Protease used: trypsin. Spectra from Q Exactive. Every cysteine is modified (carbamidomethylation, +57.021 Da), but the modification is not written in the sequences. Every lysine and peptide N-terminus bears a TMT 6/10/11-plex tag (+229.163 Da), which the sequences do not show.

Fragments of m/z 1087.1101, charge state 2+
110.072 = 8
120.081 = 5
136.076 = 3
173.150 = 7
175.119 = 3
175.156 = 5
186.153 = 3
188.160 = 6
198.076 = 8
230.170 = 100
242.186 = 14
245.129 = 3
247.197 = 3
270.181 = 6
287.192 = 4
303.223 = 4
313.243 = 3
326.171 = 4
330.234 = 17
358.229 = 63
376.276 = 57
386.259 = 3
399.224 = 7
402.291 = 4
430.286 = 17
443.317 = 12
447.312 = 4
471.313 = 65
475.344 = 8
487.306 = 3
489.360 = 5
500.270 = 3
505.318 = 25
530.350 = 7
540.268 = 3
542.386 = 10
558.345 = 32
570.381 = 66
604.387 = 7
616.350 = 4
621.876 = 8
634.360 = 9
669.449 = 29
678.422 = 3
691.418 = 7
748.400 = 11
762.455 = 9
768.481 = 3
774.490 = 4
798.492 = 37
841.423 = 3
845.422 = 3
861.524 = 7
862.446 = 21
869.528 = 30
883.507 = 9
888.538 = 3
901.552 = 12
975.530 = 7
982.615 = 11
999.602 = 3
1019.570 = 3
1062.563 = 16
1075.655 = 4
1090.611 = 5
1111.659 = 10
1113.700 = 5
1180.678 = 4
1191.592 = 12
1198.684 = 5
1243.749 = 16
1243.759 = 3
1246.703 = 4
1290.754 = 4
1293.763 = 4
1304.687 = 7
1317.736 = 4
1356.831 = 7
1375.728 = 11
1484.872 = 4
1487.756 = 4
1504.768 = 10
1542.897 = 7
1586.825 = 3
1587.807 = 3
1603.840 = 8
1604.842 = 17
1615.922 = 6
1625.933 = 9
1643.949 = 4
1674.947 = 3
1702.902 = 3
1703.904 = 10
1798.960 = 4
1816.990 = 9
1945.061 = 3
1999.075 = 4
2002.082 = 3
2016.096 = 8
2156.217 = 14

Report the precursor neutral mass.
2172.206 Da, found by subtracting 1.00728 from the m/z and multiplying the difference by 2.

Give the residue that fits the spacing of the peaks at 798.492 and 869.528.
Difference 71.036, in line with alanine (A) (residue mass 71.037).

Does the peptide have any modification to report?
No modifications to list.

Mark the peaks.
376.276 is y1 | 505.318 is y2 | 634.360 is y3 | 748.400 is y4 | 862.446 is y5 | 975.530 is y6 | 1062.563 is y7 | 1304.687 is y9 | 1375.728 is y10 | 1504.768 is y11 | 1603.840 is y12 | 1702.902 is y13 | 358.229 is b1 | 471.313 is b2 | 570.381 is b3 | 669.449 is b4 | 798.492 is b5 | 869.528 is b6 | 982.615 is b7 | 1111.659 is b8 | 1198.684 is b9 | 487.306 is y2-18 | 616.350 is y3-18 | 845.422 is y5-17 | 1798.960 is y14-17 | 1180.678 is b9-18 | 1293.763 is b10-18 | 330.234 is a1 | 443.317 is a2 | 542.386 is a3 | 399.224 is int(VVEA) | 230.170 is intact tag

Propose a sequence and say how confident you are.
1. QLVVEAIESINNEEK: very high